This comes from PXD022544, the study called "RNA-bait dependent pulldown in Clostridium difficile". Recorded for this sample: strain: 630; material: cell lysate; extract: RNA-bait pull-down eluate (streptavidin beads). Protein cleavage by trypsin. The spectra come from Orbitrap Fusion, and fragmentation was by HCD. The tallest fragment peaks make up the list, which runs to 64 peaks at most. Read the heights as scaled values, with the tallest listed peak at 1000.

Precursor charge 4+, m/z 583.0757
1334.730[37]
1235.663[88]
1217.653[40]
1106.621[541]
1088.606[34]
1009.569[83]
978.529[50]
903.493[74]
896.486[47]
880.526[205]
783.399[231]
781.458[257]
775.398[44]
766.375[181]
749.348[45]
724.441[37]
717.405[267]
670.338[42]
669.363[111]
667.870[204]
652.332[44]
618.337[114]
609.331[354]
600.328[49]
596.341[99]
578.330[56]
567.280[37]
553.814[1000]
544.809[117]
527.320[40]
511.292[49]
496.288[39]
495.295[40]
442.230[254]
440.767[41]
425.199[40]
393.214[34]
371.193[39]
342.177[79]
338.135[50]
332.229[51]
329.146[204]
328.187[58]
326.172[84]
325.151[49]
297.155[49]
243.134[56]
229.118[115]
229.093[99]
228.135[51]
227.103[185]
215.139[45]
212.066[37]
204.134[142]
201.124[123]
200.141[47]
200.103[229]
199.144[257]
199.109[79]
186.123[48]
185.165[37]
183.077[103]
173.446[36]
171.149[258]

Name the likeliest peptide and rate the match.
AQELINNIVVEPEVGKTYKGK (prob. 0.99)

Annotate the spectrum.
171.149: int. VV-CO | 183.077: b2-NH3 | 186.123: y2-H2O | 199.109: int. EP-CO | 199.144: int. VV | 200.103: b2 | 200.141: int. IN-CO | 201.124: int. VE-CO | 204.134: y2 | 215.139: int. EL-CO | 227.103: int. EP | 228.135: int. IN | 229.093: int. NN | 229.118: int. VE | 243.134: int. EL | 326.172: int. VEP | 328.187: int. VVE | 329.146: b3 | 332.229: y3 | 342.177: int. INN | 371.193: int. QEL | 393.214: int. KTY | 425.199: b4-NH3 | 440.767: y8++ | 442.230: b4 | 495.295: y4 | 496.288: y9-H2O++ | 544.809: y10-H2O++ | 553.814: y10++ | 578.330: y5-H2O | 596.341: y5 | 609.331: y11-H2O++ | 618.337: y11++ | 652.332: b6-NH3 | 667.870: y12++ | 669.363: b6 | 717.405: y13++ | 724.441: y6 | 766.375: b7-NH3 | 781.458: y7 | 783.399: b7 | 880.526: y8 | 896.486: b8 | 978.529: b9-NH3 | 1009.569: y9 | 1088.606: y10-H2O | 1106.621: y10 | 1217.653: y11-H2O | 1235.663: y11 | 1334.730: y12

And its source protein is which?
Polyribonucleotide nucleotidyltransferase (pnp, Q18BI4), residues 610 to 630.

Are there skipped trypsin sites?
No cut occurred after K16 and K19, so the count is 2.

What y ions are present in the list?
y2, y3, y4, y5, y6, y7, y8, y9, y10, y11, y12 and y13.

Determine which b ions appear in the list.
b2, b3, b4, b6, b7 and b8.